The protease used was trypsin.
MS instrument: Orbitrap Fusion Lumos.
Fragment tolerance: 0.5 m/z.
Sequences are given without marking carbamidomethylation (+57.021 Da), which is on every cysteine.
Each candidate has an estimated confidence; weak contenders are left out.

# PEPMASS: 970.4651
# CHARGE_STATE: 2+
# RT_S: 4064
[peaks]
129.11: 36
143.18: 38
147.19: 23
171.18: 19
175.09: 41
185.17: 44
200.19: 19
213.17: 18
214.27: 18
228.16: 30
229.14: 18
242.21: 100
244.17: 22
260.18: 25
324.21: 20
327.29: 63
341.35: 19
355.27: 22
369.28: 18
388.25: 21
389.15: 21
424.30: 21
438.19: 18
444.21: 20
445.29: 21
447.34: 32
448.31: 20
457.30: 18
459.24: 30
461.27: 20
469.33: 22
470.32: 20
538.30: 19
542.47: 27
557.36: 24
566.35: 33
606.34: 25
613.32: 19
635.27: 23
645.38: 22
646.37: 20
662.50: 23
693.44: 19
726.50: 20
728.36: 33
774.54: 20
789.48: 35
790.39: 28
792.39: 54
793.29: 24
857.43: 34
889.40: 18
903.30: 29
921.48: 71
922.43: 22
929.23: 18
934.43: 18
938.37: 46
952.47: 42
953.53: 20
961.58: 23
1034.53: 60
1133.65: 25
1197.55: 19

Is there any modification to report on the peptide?
Yes. What should be reported: oxidation on M13.

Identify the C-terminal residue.
Lysine, i.e. K.

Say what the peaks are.
* 147.19 = y(1) +K
* 260.18 = y(2) +I
* 388.25 = y(3) +Q
* 459.24 = y(4) +A
* 606.34 = y(5) +M[Oxidation]
* 792.39 = y(7) +GE
* 921.48 = y(8) +E
* 461.27 = y(8)^2+
* 1034.53 = y(9) +L
* 1197.55 = y(10) +Y
* 185.17 = b(2) +LA
* 355.27 = b(4) +GI
* 469.33 = b(5) +N
* 129.11 = y(1)-18
* 566.35 = b(6)-17
* 889.40 = b(8)-17
* 214.27 = a(3)
* 327.29 = a(4)
* 242.21 = b(3) or y(2)-18
* 961.58 = p-18^2+
* 793.29 = y(7) isotope
* 922.43 = y(8) isotope

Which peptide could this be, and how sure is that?
LAGINNCYLEGEM[Oxidation]AQIK
Certainty: 99%
Alternative assignments: n/a

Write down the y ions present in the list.
y1, y2, y3, y4, y5, y7, y8, y9 and y10.

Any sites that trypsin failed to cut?
Count: 0.